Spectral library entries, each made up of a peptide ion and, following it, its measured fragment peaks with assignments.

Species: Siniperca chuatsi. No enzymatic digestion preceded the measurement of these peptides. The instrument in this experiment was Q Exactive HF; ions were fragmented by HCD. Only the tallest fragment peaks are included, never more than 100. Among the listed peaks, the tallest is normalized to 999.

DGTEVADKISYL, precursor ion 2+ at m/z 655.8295
102.055 165 immonium E
104.053 47
110.072 71
119.049 33
120.081 133
129.102 770
130.050 32
132.102 281 y1
136.076 999 immonium Y
141.066 34 int. GT-H2O
159.077 61 int. GT
171.112 35 int. VA
173.056 108 b2
173.128 42 int. IS-CO
183.112 59 int. IS-H2O
185.092 57
187.072 56 int. AD
201.123 114 int. IS
203.103 94 int. TE-CO
210.087 77
213.087 239 int. TE-H2O
223.108 318 int. SY-CO
226.119 155
228.098 207
229.120 55 int. EV
230.149 44
231.097 182 int. TE
238.083 109
244.129 214 int. DK
246.108 96 a3
251.103 182 int. SY
256.093 451 b3-H2O
260.197 32
270.109 55 int. GTE-H2O
274.103 288 b3
286.140 35 int. VAD
288.119 36 int. GTE
295.166 333 y2
297.156 74
312.155 37 int. TEV-H2O
315.166 130 int. ADK
326.171 31
328.150 36
330.165 45 int. TEV
339.128 33
339.202 31
341.110 31
346.177 31
357.139 80
357.214 61 int. DKI
367.125 96
383.194 58
385.135 457 b4-H2O
403.146 230 b4
410.241 89
414.236 95 int. VADK
428.251 210 int. ADKI
444.246 42 int. DKIS
456.216 43
457.193 33
466.188 39
474.219 54 a5
484.203 162 b5-H2O
489.339 32
497.274 41
502.213 98 b5
509.312 42
515.283 111
527.320 137
555.238 62 b6-H2O
556.260 34
569.255 70
573.243 41
607.311 49
614.354 81
623.380 55 y5
638.352 39
660.335 45
670.271 33 b7-H2O
678.346 117
682.340 43
688.279 55 b7
738.402 114 y6
751.444 40
759.400 33
765.377 43
777.411 76
783.385 35
791.424 33 y7-H2O
809.441 245 y7
816.357 41
852.489 44
908.510 110 y8
911.442 64 b9-H2O
912.432 90 b9-NH3
929.464 79 b9
953.535 43
998.480 154 b10-H2O
1016.491 120 b10
1037.548 38 y9
Estimated confidence: 0.99

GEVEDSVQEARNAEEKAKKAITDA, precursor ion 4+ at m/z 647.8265
101.071 40 immonium Q
102.055 173 immonium E
104.053 84
110.072 83
115.087 58
116.071 79
120.081 263
124.040 78
128.095 64
129.066 41
129.102 603
130.050 44
132.102 53
136.076 109
141.066 393
141.102 41
143.118 53
159.077 672 a2
159.113 216 int. SV-CO
166.087 40
170.044 40
173.128 52
183.113 116
185.165 68
187.071 999 b2
187.107 95 int. SV
187.144 41 int. IT-CO
197.128 78 int. IT-H2O
199.107 86
201.123 421 int. EV-CO
203.066 43 int. DS
205.082 103 y2
213.087 50
215.140 122 int. IT
217.082 195 int. TD
227.066 40 int. ED-H2O
227.102 85
228.134 44 int. VQ
229.118 303 int. EV
231.098 63
240.134 118
243.135 48
245.076 95 int. ED
258.146 94 a3
284.127 40
286.140 180 b3
306.128 100 y3
314.097 52
332.111 48
344.145 55 int. VED
413.169 50
431.174 40 int. VEDS
473.289 59 y9 2+
537.812 74 y10 2+
553.312 43
618.344 57 y6
624.997 70 y17 3+
631.655 42
639.325 42
657.348 119
658.018 119 y18 3+
681.359 40
687.031 185 y19 3+
695.688 67
700.358 53 b19 3+
719.367 105
725.375 503 y20 3+
733.036 51
738.699 76
744.707 46
746.432 56 y7
756.378 42
762.385 187
768.388 702 y21 3+
771.725 59
772.392 71
778.396 42
784.424 53
795.402 50 b22 3+
801.408 402 y22 3+
808.431 53 y15 2+
817.474 99 y8
834.948 47
872.960 54 y16 2+
873.469 85 y16 2+ M+1
877.486 43
927.989 40 y17-H2O 2+
928.481 82 y17-NH3 2+
934.986 59
936.987 156 y17 2+
985.510 63
986.516 69 y18 2+
987.030 47
999.521 86
1000.506 48
1030.033 56 y19 2+
1043.528 50
1049.042 46
1087.545 59 y20 2+
1229.536 52
Estimated confidence: 0.99

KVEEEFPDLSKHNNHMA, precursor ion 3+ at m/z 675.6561
101.107 57 a1
102.056 39 immonium E
104.053 121 immonium M
110.072 124 immonium H
120.081 113 immonium F
129.102 999
183.149 152
195.113 25
200.176 38 a2
201.123 38 int. LS
210.160 46 b2-H2O
211.144 42 b2-NH3
213.087 110 int. PD
213.123 39
216.135 39 int. SK
221.096 117 y2
228.170 83 b2
229.118 61 int. VE
231.098 30 int. EE-CO
241.082 93 int. EE-H2O
252.109 51 int. HN
259.092 94 int. EE
269.107 28 int. HM
277.119 29 int. EF
311.208 23
326.170 42 int. PDL
339.203 32 b3-H2O
357.214 41 b3
358.156 95 y3
360.156 35 int. FPD
362.153 61 y6 2+
366.153 36 int. HNN
370.123 64 int. EEE-H2O
388.135 125 int. EEE
402.219 24
426.201 27 y7 2+
443.736 23
469.716 26 y8 2+
472.197 31 y4
481.735 35
487.200 47 int. VEEE
497.191 25 int. NNHM
503.210 35 int. EEFP
508.256 25
522.261 49
526.257 91 y9 2+
535.202 28 int. EEEF
549.775 29
586.240 51 y5
587.291 75
587.775 56
592.961 104
596.614 26
597.286 30 b5-H2O
602.292 52
614.965 45
615.298 102 b5
620.641 83
623.304 22
623.794 32
632.298 158 y11 2+
634.263 29
640.295 29
645.973 48
646.304 67
669.977 78 precursor-NH3 3+
705.836 64 y12 2+
711.350 22 b12-H2O 2+
718.338 30
723.298 160 y6
745.340 24 b6-NH3
762.364 118 b6
775.358 31
789.352 29
816.873 33
825.390 28 b14-H2O 2+
825.874 39 y14-H2O 2+
831.414 23
834.397 24 b14 2+
834.887 44
851.389 34 y7
888.933 23
890.395 37 y15-H2O 2+
890.894 53 y15-H2O 2+ M+1
894.420 32 b15-NH3 2+
899.398 64 y15 2+
902.928 23 b15 2+
903.429 36 b15 2+ M+1
938.428 75 y8
948.928 58 y16 2+
974.446 113 b8
1015.500 24
1043.506 40
1044.491 22
1051.504 27 y9
1087.534 29 b9
1174.535 44
1246.570 26 y11-NH3
1263.589 110 y11
1265.604 36
Estimated confidence: 0.99